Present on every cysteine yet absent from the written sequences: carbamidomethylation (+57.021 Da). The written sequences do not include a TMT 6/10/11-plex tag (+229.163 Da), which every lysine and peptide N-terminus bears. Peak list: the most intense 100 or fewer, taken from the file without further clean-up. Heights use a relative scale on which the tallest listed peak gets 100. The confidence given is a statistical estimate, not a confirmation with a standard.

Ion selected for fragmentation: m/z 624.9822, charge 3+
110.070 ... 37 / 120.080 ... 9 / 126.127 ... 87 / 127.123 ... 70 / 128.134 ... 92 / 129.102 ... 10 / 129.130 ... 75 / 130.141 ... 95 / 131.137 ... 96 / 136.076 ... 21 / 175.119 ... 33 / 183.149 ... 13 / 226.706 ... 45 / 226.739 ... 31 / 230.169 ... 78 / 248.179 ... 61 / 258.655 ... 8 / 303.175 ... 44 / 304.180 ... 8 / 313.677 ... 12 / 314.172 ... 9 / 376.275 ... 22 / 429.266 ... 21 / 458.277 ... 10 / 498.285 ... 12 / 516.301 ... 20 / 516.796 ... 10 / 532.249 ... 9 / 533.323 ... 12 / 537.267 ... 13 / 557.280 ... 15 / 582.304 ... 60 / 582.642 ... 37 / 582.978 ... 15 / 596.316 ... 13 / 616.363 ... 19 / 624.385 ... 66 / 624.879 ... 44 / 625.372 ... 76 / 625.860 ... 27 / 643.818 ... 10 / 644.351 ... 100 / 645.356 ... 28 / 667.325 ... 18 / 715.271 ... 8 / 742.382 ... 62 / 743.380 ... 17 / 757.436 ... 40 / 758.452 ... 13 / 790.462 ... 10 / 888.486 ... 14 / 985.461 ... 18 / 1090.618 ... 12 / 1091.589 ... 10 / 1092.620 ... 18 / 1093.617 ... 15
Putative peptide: AGASQLMNEPLNDQR, 0.99
Precursor mass error: -6.1 ppm | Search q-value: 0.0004
Fragment annotation: {"175.119": "y(1)", "303.175": "y(2)", "532.249": "y(4)", "742.382": "y(6)", "985.461": "y(8)", "429.266": "b(3)", "516.301": "b(4)", "644.351": "b(5)", "757.436": "b(6)", "888.486": "b(7)", "314.172": "y(5)-H2O^2", "498.285": "b(4)-H2O", "616.363": "a(5)", "230.169": "whole tag", "126.127": "tag reporter", "127.123": "tag reporter", "128.134": "tag reporter", "129.130": "tag reporter", "130.141": "tag reporter", "131.137": "tag reporter", "304.180": "y(2)+i", "645.356": "b(5)+i", "743.380": "y(6)+i"}

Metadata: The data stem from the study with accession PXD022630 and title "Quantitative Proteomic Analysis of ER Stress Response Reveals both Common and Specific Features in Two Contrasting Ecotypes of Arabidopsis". Material from Arabidopsis thaliana was analysed. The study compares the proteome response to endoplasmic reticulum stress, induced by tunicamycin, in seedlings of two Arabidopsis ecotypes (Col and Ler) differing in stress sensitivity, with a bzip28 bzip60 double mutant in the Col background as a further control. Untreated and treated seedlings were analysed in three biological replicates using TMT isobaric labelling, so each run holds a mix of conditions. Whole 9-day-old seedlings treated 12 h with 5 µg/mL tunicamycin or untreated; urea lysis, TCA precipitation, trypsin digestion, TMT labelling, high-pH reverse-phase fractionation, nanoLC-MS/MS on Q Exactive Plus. Sample conditions: material: whole seedlings. Digestion of the proteins employed trypsin. Fragment ions were generated by HCD.